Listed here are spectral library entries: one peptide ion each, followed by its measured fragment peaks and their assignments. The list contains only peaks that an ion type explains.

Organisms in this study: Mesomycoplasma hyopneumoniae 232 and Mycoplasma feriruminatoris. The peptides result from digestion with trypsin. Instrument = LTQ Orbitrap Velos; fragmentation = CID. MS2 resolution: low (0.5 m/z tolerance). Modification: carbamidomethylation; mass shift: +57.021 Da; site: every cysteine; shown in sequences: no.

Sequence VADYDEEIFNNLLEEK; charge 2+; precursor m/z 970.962
405.2   8 (y3)
518.3   13 (y4)
564.3   5 (b5)
675.3   5 (b6-H2O)
745.5   20 (y6)
746.4   5 (y6 iso1)
804.3   4 (b7-H2O)
822.5   15 (b7)
823.4   5 (b7 iso1)
859.5   41 (y7)
860.6   14 (y7 iso1)
917.5   5 (b8-H2O)
935.5   19 (b8)
936.4   7 (b8 iso1)
989.6   8 (y8-NH3)
1006.5   100 (y8)
1007.6   35 (y8 iso1)
1082.6   8 (b9)
1119.7   43 (y9)
1120.6   18 (y9 iso1)
1196.7   6 (b10)
1248.7   18 (y10)
1249.8   13 (y10 iso1)
1377.8   11 (y11)
1378.9   7 (y11 iso1)
1423.8   11 (b12)
1424.8   5 (b12 iso1)
1492.8   12 (y12)
1493.8   8 (y12 iso1)
1519.9   6 (b13-NH3)
1536.9   10 (b13)
1537.8   6 (b13 iso1)
1666.0   6 (b14)
1795.0   5 (b15)
P(correct): 99%

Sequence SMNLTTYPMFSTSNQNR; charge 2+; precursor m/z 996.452
618.3   4 (y5)
630.4   4 (b6-H2O)
719.4   5 (y6)
793.4   13 (b7-H2O)
806.5   16 (y7)
807.5   5 (y7 iso1)
811.4   8 (b7)
812.5   3 (b7 iso1)
953.6   8 (y8)
954.5   3 (y8 iso1)
1084.6   3 (y9)
1164.6   3 (y10-NH3)
1181.6   100 (y10)
1182.6   56 (y10 iso1)
1344.7   19 (y11)
1345.7   10 (y11 iso1)
1445.7   11 (y12)
1446.8   7 (y12 iso1)
1546.9   7 (y13)
1547.9   3 (y13 iso1)
P(correct): 99%

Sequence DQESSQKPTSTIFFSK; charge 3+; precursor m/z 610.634
227.0   4 (b2-NH3)
244.0   9 (b2)
355.1   5 (b3-H2O)
373.1   5 (b3)
514.4   14 (y9^2)
528.3   9 (y4)
578.5   13 (y10^2)
641.3   5 (y5)
675.3   3 (b6)
686.1   16 (y12^2)
720.5   9 (y13-H2O^2)
729.6   62 (y13^2)
742.5   4 (y6)
794.1   100 (y14^2)
829.4   5 (y7)
1027.5   7 (y9)
1028.6   4 (y9 iso1)
P(correct): 99%